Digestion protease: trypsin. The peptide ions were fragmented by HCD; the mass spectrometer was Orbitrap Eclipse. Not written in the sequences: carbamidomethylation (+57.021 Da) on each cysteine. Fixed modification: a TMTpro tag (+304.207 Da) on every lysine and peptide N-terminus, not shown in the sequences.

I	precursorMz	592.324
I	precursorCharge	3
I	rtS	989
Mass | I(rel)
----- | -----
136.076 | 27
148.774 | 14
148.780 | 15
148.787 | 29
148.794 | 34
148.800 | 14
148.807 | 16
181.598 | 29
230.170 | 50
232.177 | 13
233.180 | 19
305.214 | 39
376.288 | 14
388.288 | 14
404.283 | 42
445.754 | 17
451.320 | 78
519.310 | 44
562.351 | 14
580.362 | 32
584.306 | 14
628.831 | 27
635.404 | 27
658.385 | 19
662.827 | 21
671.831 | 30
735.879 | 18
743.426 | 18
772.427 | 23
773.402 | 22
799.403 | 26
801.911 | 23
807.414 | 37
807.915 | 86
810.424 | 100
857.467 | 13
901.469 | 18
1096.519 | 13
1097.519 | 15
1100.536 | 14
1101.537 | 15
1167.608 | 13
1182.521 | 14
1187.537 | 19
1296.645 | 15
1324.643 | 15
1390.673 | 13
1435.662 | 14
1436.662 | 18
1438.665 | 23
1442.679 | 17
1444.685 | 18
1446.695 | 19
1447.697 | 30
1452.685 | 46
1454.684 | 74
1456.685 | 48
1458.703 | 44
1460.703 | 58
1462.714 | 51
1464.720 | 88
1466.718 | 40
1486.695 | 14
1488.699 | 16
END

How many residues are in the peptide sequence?
The peptide has 9 residues.

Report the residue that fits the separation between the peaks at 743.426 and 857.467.
Subtraction gives 114.041, which matches the residue mass of asparagine (N) (114.043).

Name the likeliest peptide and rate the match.
  VDRNENYEK 99%

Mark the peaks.
- 136.076: immonium Y
- 305.214: tag ion
- 376.288: a1
- 404.283: b1
- 451.320: y1
- 519.310: b2
- 562.351: y2-H2O
- 580.362: y2
- 628.831: y7++
- 658.385: b3-NH3
- 662.827: b8++
- 743.426: y3
- 772.427: b4-NH3
- 857.467: y4
- 901.469: b5-NH3
- 1296.645: a8
- 1324.643: b8

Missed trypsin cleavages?
The peptide has 1, after R3.

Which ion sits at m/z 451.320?
The peak at m/z 451.320 is the ion y1, which here means the last residue (K), charge 1+.

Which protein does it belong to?
Fatty acid-binding protein, intestinal (Fabp2, P55050), residues 9 to 17.